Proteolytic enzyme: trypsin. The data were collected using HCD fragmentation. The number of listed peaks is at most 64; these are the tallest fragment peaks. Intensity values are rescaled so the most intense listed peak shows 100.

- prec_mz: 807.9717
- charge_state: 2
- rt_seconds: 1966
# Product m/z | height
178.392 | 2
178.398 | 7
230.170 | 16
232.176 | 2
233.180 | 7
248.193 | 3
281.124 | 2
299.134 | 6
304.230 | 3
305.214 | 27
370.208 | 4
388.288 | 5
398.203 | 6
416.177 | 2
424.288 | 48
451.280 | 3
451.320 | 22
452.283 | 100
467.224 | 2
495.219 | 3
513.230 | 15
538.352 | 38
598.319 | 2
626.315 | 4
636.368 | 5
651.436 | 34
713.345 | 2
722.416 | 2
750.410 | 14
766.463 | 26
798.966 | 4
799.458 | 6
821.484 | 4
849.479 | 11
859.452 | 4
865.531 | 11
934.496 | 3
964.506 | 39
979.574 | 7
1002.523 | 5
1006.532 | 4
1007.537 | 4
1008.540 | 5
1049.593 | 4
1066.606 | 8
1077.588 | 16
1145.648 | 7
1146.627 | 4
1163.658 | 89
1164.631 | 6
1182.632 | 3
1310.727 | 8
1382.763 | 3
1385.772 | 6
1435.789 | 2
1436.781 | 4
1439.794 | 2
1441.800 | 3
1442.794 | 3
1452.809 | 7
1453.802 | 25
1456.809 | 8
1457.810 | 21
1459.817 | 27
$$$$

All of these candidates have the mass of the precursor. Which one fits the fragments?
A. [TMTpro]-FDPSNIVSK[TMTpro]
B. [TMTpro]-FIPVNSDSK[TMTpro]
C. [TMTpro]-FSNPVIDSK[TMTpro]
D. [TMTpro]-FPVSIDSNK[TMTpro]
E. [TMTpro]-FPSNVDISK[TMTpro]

Option E, [TMTpro]-FPSNVDISK[TMTpro]. Matched b and y fragment ions: 6 for A, 6 for B, 10 for C, 5 for D and 15 for E.

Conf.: 99%
Peak identities: b1 (452.283), y8 (1163.658), a1 (424.288), b6 (964.506), y2 (538.352), y3 (651.436), cleaved tag (305.214), y4 (766.463), y1 (451.320), b7 (1077.588), int PSNVD (513.230), b4 (750.410), b5 (849.479), y5 (865.531), y7 (1066.606), y8-H2O (1145.648), y6 (979.574), b8 (1164.631), precursor-NH3++ (799.458), int PSNV (398.203), int PSN (299.134), b3 (636.368), a5 (821.484), a7 (1049.593), int PSNVDI (626.315), precursor-H2O++ (798.966), int PSN-H2O (281.124), a4 (722.416), int SNVD (416.177)